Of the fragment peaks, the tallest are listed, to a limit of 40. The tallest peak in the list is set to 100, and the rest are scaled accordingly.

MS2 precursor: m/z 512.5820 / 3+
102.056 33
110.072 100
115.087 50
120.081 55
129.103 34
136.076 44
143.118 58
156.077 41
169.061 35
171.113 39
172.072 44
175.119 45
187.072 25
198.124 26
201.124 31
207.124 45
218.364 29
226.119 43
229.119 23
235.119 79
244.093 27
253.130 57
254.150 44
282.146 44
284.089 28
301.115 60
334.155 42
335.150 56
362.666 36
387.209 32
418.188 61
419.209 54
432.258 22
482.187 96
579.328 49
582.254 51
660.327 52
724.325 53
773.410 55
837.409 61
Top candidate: EGLGNEVLK(+114.04)M(+15.99)C(+57.02)R
How sure: 0.99
Modified residues: a diglycine remnant of ubiquitin on K9, oxidation on M10 and carbamidomethylation on C11; Elemental formula: C61H106N20O22S2; Calculated monoisotopic mass: 1534.7232 Da; Explained intensity: 46%; Bond coverage: 6 of 11; Protein match: NBAS subunit of NRZ tethering complex (NBAS, A2RRP1); Protein's organism: Homo sapiens
Labelled peaks: {"y1": 175.12, "y2": 335.15, "y3": 482.19, "y4": 724.33, "y4^2": 362.67, "y5": 837.41, "y5^2": 419.21, "b2": 187.07, "y3-CH4SO": 418.19, "y4-CH4SO": 660.33, "y5-CH4SO": 773.41, "y5-CH4SO^2": 387.21, "b2-H2O": 169.06, "b3-H2O": 282.15, "b6-H2O": 582.25, "a1": 102.06, "internal GNE": 301.12}

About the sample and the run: The sample comes from Homo sapiens. Lysis in SDC buffer, reduction/alkylation, trypsin/LysC digestion; basic reversed-phase fractionation into 96 fractions concatenated into pools; K-ε-GG antibody diGly enrichment; nanoLC (50 cm C18) on Q Exactive HF-X, DDA Top12 HCD for library. The sample: strain: U2OS; material: cells; treatment: MG132 (proteasome inhibitor); dose: 10 µM; time: 4 h; medium: DMEM with 10% fetal bovine serum; extract: diGly (K-ε-GG) antibody enrichment; fraction: pool P2. Protease for the digest: trypsin. The technique used to fragment the peptides was HCD.